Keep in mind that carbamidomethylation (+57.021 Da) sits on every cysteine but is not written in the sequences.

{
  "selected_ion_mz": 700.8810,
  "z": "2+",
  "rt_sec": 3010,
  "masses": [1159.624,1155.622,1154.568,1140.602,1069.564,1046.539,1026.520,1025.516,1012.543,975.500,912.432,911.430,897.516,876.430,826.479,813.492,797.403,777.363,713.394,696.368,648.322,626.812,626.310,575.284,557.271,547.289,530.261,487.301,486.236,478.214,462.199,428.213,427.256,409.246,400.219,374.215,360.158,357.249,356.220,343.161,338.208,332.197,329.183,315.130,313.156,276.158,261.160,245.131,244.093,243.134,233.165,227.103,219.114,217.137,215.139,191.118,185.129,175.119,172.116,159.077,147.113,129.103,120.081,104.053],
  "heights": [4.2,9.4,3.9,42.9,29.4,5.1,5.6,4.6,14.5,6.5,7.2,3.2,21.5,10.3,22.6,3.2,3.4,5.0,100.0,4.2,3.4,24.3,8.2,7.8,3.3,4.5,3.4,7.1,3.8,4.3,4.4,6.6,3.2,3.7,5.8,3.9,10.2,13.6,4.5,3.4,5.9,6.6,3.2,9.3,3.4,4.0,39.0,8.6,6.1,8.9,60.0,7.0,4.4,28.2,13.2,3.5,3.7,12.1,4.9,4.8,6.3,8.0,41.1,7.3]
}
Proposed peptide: LFAGN[Deamidated]AIPELAQR (0.99)
Modified residues: deamidation on N5; Formula: C63H101N17O19; Calculated monoisotopic mass: 1399.7460 Da; Bond coverage: 9 of 12; Source protein: Ribose-phosphate pyrophosphokinase (prs, Q7N590); Location: 6-18; Residues whose order the peaks leave open: L1-F2, P8-E9, A11-Q12
Peak labels:
mz,ion
120.081,immonium F
175.119,y1
185.129,internal-AI
191.118,internal-FA-CO
215.139,internal-EL-CO
219.114,internal-FA
227.103,internal-PE
233.165,a2
243.134,internal-EL
244.093,internal-AGN[Deamidated]
261.160,b2
315.130,internal-AGN[Deamidated]A
332.197,b3
374.215,y3
486.236,b5-H2O
487.301,y4
547.289,a6
557.271,b6-H2O
575.284,b6
696.368,y6-NH3
713.394,y6
826.479,y7
897.516,y8
1012.543,y9
1069.564,y10
1140.602,y11

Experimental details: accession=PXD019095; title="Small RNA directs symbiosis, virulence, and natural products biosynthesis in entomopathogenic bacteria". Species sampled: Photorhabdus laumondii. The protease here was trypsin. Which instrument? Q Exactive.